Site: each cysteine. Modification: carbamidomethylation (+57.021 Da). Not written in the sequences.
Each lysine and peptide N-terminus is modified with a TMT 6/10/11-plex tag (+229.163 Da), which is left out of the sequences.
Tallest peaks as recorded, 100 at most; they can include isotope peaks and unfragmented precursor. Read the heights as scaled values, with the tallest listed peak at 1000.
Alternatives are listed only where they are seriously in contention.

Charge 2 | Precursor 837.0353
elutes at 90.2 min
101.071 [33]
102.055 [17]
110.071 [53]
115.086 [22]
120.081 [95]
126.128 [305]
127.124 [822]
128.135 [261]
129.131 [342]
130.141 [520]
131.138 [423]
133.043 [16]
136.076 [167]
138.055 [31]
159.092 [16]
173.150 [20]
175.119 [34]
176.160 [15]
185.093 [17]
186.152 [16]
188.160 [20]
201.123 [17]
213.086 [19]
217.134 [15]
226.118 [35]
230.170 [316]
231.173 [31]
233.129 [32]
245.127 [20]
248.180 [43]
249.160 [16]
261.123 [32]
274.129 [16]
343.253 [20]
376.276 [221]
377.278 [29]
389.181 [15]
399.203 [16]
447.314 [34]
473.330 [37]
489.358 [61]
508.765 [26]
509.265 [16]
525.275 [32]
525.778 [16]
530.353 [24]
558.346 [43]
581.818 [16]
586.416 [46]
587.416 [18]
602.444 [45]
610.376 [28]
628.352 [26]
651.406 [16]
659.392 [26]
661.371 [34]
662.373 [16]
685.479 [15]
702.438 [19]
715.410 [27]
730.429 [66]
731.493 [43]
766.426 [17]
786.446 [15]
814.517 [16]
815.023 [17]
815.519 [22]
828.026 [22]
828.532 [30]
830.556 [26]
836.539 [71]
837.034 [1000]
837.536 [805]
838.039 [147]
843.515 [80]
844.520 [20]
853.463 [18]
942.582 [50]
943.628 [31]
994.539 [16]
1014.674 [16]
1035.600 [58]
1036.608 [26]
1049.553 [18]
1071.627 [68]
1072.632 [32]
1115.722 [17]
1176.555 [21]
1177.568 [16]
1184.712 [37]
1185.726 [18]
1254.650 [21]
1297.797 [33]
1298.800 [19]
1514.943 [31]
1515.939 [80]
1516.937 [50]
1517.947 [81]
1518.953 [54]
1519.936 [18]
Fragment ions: y1 +K = 376.28, y2 +L = 489.36, y3 +L = 602.44, y4 +E = 731.49, y5 +V = 830.56, b4 = 730.43, b5 +L = 843.52, b6 +V = 942.58, b7 +E = 1071.63, b8 +L = 1184.71, b9 +L = 1297.80, a4 = 702.44, a5 = 815.52, parent-H2O++ = 828.03, parent-NH3++ = 828.53, parent++ = 837.03, Imm-E = 102.06, Imm-C(cam) = 133.04, intact tag = 230.17, reporter ion = 126.13, reporter ion = 127.12, reporter ion = 128.14, reporter ion = 129.13, reporter ion = 130.14, reporter ion = 131.14, intact tag 13C = 231.17, y1 13C = 377.28, parent++ 13C = 837.54, parent++ 13C2 = 838.04, b5 13C = 844.52, b7 13C = 1072.63, b9 13C = 1298.80
Proposed peptide: ALCRLVELLK (0.95)
Molecular formula: C70[13C]8H139N17[15N]2O18S; Error: +5.1 ppm; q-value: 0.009; Protein's organism: Canis lupus; Observed mass: 1672.056 Da; Stretches of unproven order: A1-R4

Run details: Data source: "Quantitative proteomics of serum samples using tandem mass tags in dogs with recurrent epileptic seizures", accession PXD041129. The sample is from Canis lupus. Experimental condition: material: serum. Proteins were subjected to digestion with trypsin. Which instrument? Q Exactive.